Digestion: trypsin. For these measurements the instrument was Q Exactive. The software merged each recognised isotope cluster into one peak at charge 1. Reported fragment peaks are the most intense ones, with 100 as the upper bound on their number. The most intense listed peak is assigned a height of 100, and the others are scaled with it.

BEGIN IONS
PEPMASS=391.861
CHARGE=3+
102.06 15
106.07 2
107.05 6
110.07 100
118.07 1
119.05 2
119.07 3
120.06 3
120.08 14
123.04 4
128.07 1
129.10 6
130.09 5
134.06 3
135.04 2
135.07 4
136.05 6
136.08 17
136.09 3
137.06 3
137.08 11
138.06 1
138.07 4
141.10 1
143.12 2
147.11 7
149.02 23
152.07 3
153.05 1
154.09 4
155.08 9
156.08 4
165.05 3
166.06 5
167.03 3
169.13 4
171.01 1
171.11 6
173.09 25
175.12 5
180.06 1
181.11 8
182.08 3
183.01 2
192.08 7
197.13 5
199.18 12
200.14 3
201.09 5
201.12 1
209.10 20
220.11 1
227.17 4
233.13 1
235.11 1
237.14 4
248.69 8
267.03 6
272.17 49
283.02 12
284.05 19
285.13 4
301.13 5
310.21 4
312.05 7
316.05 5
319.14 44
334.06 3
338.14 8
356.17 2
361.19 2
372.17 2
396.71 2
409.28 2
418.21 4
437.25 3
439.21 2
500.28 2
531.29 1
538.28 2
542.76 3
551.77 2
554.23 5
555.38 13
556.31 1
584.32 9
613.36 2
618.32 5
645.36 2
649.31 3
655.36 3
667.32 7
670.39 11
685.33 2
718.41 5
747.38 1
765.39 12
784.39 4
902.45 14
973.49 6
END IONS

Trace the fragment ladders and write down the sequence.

With a charge of 3+, the precursor at m/z 391.861 amounts to 1172.561 Da as a neutral molecule.

Starting from water plus a proton (19.018), the y series reads from the C-terminus:
y1 182.08: +163.06 = Y
y2 319.14: +137.06 = H
y3 418.21: +99.07 = V
y4 531.29: +113.08 = L/I
y5 618.32: +87.03 = S
y6 765.39: +147.07 = F
y7 902.45: +137.06 = H
y8 973.49: +71.04 = A
MH+ - last y ion: 200.08 = possibly A + E

That gives <200.08>AHFSLVHY; these steps do not settle the rest. Each L may be isoleucine.

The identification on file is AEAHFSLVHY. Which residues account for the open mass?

AE accounts for the 200.08 gap (calc. 200.080).
The whole peptide comes to 1172.561 Da, against 1172.561 measured.

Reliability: 0.99
Labelled peaks:
  182.08 y1+
  319.14 y2+
  418.21 y3+
  531.29 y4+
  618.32 y5+
  765.39 y6+
  902.45 y7+
  973.49 y8+
  551.77 y9++
  201.09 b2+
  301.13 y2-H2O+
  747.38 y6-H2O+
  542.76 y9-H2O++
  173.09 a2+
  338.14 internal-EAH
  356.17 internal-AHF
  372.17 internal-HFS
  437.25 internal-SLVH
  102.06 Imm-E
  110.07 Imm-H
  120.08 Imm-F
  136.08 Imm-Y